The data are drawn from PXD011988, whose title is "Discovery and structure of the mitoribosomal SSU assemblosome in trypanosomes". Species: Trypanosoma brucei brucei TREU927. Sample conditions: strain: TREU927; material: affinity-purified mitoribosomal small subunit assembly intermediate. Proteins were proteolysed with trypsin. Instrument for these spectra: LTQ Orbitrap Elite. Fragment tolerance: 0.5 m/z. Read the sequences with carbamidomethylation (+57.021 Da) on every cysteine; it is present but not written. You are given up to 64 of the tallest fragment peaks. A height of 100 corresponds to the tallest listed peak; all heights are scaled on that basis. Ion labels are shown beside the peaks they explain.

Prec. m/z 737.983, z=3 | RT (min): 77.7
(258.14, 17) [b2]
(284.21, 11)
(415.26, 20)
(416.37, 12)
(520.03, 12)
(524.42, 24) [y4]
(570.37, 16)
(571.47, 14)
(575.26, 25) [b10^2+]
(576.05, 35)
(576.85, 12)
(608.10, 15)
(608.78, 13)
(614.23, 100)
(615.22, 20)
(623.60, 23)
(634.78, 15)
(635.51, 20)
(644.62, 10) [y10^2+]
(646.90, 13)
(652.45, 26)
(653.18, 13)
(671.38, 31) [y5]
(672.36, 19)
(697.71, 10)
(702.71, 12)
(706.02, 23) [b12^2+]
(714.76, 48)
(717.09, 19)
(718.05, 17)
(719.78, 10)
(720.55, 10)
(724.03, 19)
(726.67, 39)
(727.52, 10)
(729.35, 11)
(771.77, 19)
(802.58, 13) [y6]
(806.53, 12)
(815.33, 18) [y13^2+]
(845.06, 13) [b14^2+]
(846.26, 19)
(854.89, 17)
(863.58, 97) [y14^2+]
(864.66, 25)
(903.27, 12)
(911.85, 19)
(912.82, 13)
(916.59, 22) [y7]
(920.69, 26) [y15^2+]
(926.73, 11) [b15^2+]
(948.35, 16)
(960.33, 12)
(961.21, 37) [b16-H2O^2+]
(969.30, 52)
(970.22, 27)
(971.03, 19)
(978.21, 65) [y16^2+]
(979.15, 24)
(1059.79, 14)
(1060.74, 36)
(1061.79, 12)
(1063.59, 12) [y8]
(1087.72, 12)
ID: AWDNPPPFGEFNMFYSVR and a potassium ion in place of a proton (+37.956 Da), position not fixed by the fragments - good, 90%
From protein: Large ribosomal subunit protein uL3m (Tb03.5L5.850, Q580R4)
Location: 120-137
Species: Trypanosoma brucei
Neutral mass: 2210.927 Da